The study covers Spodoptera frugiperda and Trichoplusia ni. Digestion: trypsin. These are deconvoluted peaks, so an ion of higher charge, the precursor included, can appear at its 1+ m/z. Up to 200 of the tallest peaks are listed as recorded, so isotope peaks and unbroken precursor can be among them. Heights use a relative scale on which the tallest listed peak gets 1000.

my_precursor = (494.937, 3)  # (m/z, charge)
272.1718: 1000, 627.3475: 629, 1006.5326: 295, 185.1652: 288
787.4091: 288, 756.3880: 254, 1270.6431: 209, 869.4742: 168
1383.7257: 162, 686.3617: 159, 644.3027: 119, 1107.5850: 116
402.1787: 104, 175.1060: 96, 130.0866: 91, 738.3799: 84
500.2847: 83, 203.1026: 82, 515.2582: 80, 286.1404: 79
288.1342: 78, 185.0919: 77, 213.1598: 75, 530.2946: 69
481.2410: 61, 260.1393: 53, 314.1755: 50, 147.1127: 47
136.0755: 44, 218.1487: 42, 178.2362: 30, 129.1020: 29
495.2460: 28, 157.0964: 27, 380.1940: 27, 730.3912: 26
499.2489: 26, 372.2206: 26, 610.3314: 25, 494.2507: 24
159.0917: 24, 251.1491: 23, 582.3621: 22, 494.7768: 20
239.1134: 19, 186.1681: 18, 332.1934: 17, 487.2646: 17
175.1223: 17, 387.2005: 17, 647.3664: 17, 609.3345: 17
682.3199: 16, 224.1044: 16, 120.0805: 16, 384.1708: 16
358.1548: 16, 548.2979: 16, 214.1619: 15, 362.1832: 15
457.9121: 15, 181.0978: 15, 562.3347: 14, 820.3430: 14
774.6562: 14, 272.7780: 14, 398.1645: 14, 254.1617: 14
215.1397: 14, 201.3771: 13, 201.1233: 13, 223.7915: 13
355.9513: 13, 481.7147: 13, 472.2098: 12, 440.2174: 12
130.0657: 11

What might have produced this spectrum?
* VLYTHLEPPTNAK (99%)

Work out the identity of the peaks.
  129.10 y1-H2O
  130.09 y1-NH3
  136.08 immonium Y
  147.11 y1
  185.17 a2
  186.17 a2 isotope
  201.12 y2-NH3
  213.16 b2
  214.16 b2 isotope
  218.15 y2
  239.11 internal TH
  251.15 internal HL
  314.18 y6++
  332.19 y3
  362.18 internal HLE-H2O
  380.19 internal HLE
  402.18 internal YTH
  481.24 internal THLE
  515.26 internal LYTH
  530.29 y5
  609.33 y6-H2O
  627.35 y6
  738.38 y7-H2O
  756.39 y7
  869.47 y8
  1006.53 y9
  1107.59 y10
  1270.64 y11
  1383.73 y12